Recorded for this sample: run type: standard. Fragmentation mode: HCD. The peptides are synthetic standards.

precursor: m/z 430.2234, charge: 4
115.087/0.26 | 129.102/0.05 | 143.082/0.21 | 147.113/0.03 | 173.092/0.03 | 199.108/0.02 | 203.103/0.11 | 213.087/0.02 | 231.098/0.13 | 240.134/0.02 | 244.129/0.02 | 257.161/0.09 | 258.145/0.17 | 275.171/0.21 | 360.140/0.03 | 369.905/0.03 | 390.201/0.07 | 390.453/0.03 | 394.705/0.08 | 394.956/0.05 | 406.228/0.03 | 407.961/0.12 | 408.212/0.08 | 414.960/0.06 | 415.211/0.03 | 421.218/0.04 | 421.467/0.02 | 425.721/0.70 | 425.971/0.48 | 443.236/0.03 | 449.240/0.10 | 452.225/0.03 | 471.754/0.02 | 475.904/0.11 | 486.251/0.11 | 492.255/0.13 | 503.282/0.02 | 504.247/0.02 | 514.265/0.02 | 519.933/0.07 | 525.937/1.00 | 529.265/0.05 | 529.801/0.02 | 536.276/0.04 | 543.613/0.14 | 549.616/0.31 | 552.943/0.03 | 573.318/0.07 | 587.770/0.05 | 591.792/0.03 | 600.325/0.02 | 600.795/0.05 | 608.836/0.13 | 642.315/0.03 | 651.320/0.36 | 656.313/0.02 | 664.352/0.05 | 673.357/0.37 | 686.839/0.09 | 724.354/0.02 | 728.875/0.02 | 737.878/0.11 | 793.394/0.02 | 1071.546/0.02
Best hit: AATEEASSRSPKIDQK (99%)
PTMs: none
Formula: C70H120N22O28
Mass error: +0.1 ppm
Bond coverage: 11 of 15
Measured neutral mass: 1716.864 Da
Order not shown by the fragments: S8-K12
Peaks accounted for:
- y1+ +K, 147.113
- y2+ +Q, 275.171
- y3+ +D, 390.201
- y4+ +I, 503.282
- y9++, 529.801
- y10++ +S, 573.318
- y11++ +A, 608.836
- y11+++, 406.228
- y12++ +E, 673.357
- y12+++, 449.240
- y13++ +E, 737.878
- y13+++, 492.255
- y14+++ +T, 525.937
- y14++++, 394.705
- y15+++ +A, 549.616
- b2+ +AA, 143.082
- b3+ +T, 244.129
- y1-H2O+, 129.102
- y2-H2O+, 257.161
- y2-NH3+, 258.145
- y4-NH3+, 486.251
- y11-NH3++, 600.325
- y12-H2O++, 664.352
- y13-H2O++, 728.875
- a2+, 115.087
- precursor-H2O++++, 425.721
- precursor-NH3++++, 425.971
- internal AT, 173.092
- internal TE-CO, 203.103
- internal TE-H2O, 213.087
- internal TE, 231.098
- internal TEE, 360.140
- y14++++ iso1, 394.956